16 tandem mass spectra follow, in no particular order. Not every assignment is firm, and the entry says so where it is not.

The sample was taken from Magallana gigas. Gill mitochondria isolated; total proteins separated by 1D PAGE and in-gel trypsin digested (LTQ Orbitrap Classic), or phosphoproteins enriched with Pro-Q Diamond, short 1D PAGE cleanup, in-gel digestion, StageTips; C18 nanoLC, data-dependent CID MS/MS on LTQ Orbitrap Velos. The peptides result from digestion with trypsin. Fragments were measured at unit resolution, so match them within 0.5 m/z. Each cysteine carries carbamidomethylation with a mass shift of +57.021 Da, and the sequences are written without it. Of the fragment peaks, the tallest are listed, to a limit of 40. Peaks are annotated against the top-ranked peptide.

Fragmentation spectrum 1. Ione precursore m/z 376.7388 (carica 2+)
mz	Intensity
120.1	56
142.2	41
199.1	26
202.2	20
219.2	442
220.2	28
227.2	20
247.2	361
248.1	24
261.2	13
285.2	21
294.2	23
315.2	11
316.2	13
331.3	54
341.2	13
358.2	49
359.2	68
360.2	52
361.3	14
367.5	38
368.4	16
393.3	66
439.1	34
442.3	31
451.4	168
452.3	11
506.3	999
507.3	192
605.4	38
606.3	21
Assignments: none
Peptide matches: not identified
Precursor neutral mass: 751.463 Da

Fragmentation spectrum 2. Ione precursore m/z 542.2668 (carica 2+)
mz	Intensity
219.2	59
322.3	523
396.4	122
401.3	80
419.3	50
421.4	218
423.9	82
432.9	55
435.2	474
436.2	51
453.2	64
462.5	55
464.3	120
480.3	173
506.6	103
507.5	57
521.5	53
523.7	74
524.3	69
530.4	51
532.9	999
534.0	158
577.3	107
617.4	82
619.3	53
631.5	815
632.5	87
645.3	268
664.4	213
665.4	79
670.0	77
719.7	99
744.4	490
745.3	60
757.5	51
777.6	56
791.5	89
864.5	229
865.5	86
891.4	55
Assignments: 322.3 -> y2 +FR; 421.4 -> y3 +V; 631.5 -> y5 +PI; 791.5 -> y6 +C; 396.4 -> y6^2; 453.2 -> b3 +EYC; 435.2 -> b3-18; 645.3 -> b5-18; 744.4 -> b6-18; 891.4 -> b7-18; 532.9 -> precursor-18^2; 436.2 -> b3-18 13C; 632.5 -> y5 13C; 745.3 -> b6-18 13C
Peptide matches:
  EYCPIVFR	95%
Precursor mass error: -2.6 ppm
Intensity explained: 65%
Precursor neutral mass: 1082.519 Da

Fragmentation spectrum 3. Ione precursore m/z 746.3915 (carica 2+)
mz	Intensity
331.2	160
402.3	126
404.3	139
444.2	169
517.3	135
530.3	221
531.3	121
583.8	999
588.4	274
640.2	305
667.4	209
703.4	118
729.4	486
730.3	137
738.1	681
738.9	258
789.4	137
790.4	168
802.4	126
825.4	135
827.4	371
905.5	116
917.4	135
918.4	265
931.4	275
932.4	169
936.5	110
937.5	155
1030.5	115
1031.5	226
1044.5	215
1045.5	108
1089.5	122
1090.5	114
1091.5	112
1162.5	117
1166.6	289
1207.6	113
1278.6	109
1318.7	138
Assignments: none
Peptide matches: unknown
Precursor neutral mass: 1490.768 Da

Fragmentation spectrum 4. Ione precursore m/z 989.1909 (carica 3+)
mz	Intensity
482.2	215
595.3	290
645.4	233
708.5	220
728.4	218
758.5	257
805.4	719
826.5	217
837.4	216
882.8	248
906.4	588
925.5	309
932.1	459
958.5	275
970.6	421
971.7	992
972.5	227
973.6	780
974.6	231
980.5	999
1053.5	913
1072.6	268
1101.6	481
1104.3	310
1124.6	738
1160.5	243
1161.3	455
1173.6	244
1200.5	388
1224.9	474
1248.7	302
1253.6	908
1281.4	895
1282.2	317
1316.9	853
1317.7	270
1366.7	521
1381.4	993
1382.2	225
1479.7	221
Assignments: none
Peptide matches: unassigned
Precursor neutral mass: 2964.551 Da

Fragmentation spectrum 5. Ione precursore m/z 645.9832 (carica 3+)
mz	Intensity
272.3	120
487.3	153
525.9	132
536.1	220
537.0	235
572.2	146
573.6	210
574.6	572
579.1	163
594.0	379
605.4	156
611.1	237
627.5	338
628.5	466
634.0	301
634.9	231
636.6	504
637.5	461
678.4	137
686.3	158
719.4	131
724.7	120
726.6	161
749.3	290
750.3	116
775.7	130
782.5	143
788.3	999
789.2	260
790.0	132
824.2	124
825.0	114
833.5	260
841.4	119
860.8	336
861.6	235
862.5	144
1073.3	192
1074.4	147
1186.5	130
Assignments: none
Peptide matches: no peptide assigned
Precursor neutral mass: 1934.928 Da

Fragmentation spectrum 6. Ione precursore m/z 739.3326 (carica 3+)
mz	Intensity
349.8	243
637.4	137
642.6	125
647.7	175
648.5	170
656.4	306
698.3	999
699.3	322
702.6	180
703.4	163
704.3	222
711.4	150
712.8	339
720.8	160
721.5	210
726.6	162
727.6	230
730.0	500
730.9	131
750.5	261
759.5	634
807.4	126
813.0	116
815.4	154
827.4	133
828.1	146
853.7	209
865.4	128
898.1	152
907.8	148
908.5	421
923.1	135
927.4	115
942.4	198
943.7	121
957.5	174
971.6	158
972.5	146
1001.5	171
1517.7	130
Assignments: none
Peptide matches: no reliable match
Precursor neutral mass: 2214.976 Da

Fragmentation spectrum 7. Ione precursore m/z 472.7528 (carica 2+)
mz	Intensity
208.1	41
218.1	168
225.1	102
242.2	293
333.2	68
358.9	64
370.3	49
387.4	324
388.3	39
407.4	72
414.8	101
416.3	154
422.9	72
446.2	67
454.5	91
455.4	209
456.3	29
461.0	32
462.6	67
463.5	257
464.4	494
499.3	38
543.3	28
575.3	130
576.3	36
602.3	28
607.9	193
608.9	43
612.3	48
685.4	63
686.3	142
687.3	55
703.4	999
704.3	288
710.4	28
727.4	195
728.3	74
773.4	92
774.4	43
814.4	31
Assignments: none
Peptide matches: none found
Precursor neutral mass: 943.491 Da

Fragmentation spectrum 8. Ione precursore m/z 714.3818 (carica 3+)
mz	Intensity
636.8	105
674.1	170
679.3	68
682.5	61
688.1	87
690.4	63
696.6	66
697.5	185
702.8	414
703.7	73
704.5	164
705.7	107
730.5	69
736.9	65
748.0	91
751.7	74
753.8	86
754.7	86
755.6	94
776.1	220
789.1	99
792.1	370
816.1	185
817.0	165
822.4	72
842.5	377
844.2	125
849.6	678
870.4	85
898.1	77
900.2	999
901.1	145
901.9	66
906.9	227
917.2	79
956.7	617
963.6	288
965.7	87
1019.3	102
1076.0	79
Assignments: 776.1 -> y13^2; 849.6 -> y14^2 +F; 900.2 -> y15^2 +T; 956.7 -> y16^2 +L; 704.5 -> b6; 751.7 -> b13^2; 816.1 -> b14^2 +E
Peptide matches:
  NDLTFLDLTVQQIEHLNK	80%
  something else	20%
Precursor neutral mass: 2140.124 Da

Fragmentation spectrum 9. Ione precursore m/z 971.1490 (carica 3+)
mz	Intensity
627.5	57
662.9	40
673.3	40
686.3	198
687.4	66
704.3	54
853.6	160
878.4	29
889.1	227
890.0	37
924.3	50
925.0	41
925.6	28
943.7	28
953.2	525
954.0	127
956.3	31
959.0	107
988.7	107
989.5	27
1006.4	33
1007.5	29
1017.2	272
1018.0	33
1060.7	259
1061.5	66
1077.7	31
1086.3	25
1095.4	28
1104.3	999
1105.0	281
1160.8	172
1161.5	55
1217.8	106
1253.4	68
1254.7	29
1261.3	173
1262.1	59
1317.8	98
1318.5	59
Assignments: none
Peptide matches: no reliable match
Precursor neutral mass: 2910.425 Da

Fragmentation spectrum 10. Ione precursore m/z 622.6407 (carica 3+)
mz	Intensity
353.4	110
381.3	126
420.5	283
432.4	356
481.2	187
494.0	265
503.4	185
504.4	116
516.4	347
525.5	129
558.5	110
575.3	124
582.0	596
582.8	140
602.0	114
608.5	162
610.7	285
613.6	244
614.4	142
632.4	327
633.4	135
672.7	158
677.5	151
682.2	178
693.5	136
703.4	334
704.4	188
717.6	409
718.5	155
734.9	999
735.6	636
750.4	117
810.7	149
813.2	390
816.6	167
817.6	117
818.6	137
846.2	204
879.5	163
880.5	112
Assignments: none
Peptide matches: no peptide assigned
Precursor neutral mass: 1864.900 Da

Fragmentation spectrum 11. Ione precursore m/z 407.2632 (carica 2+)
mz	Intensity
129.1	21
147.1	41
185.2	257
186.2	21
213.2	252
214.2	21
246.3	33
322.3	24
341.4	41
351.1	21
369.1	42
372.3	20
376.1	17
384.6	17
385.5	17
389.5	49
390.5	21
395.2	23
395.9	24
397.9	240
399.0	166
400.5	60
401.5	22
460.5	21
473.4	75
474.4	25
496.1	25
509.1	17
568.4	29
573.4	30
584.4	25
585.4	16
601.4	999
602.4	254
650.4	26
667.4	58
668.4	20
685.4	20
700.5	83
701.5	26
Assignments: 147.1 -> y1 +K; 246.3 -> y2 +V; 473.4 -> y4 +NI; 601.4 -> y5 +Q; 700.5 -> y6 +V; 213.2 -> b2 +IV; 568.4 -> b5 +QNI; 667.4 -> b6 +V; 129.1 -> y1-18; 584.4 -> y5-17; 650.4 -> b6-17; 185.2 -> a2; 474.4 -> y4 13C; 602.4 -> y5 13C; 668.4 -> b6 13C; 701.5 -> y6 13C
Peptide matches:
  IVQNIVK	80%
  something else	20%
Precursor neutral mass: 812.512 Da

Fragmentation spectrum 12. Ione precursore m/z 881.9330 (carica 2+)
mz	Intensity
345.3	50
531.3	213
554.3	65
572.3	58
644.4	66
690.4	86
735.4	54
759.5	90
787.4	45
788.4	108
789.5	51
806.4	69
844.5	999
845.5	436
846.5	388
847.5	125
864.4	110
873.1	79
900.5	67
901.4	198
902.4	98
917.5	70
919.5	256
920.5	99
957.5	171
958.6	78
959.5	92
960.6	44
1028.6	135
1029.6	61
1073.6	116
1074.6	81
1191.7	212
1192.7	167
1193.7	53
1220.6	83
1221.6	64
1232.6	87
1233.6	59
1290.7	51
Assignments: none
Peptide matches: no reliable match
Precursor neutral mass: 1761.851 Da

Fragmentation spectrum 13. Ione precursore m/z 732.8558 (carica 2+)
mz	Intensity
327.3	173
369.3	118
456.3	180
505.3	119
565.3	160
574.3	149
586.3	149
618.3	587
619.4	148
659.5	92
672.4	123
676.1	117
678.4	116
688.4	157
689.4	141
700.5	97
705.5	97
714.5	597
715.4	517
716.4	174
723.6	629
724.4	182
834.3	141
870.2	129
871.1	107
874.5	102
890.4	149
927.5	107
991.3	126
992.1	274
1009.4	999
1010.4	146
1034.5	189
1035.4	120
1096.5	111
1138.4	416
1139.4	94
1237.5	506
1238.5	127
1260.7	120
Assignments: none
Peptide matches: none found
Precursor neutral mass: 1463.697 Da

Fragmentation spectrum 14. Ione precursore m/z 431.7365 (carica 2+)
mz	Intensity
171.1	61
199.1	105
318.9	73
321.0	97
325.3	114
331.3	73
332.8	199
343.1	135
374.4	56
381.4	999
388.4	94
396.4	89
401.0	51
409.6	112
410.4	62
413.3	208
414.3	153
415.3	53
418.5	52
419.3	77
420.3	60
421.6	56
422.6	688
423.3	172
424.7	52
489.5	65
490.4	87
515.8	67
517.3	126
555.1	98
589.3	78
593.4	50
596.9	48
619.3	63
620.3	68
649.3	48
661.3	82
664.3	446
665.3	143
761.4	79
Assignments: 388.4 -> y3 +QLK; 517.3 -> y4 +E; 664.3 -> y5 +F; 332.8 -> y5^2; 761.4 -> y6 +P; 381.4 -> y6^2; 199.1 -> b2 +TP; 171.1 -> a2; 422.6 -> precursor-18^2; 665.3 -> y5 13C
Peptide matches:
  TPFEQLK	70%
  something else	30%
Precursor neutral mass: 861.458 Da

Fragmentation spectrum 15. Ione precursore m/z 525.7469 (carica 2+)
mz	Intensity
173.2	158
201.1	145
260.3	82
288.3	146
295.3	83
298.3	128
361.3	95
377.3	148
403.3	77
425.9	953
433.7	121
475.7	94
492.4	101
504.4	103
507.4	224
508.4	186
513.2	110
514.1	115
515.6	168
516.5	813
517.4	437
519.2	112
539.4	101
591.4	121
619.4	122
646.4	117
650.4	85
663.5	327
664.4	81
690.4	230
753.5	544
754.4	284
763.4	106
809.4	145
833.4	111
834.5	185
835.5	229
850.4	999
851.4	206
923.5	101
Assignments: 288.3 -> y2 +LR; 403.3 -> y3 +D; 504.4 -> y4 +T; 619.4 -> y5 +D; 690.4 -> y6 +A; 850.4 -> y7 +C; 425.9 -> y7^2; 201.1 -> b2 +TV; 361.3 -> b3 +C; 763.4 -> b7; 173.2 -> a2; 516.5 -> precursor-18^2; 851.4 -> y7 13C
Peptide matches:
  TVCADTDLR	98%
Precursor mass error: -1.8 ppm
Intensity explained: 48%
Precursor neutral mass: 1049.479 Da

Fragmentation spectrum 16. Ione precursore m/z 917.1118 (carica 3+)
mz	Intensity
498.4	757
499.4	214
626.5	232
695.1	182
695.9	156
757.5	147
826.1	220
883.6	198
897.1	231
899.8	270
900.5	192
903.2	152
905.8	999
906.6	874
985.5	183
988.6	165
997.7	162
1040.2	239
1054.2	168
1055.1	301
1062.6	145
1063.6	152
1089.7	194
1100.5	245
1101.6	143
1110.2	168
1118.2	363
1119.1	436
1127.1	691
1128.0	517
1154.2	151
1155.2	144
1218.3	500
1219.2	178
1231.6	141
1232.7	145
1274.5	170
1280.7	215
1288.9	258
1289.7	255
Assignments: none
Peptide matches: no confident match
Precursor neutral mass: 2748.314 Da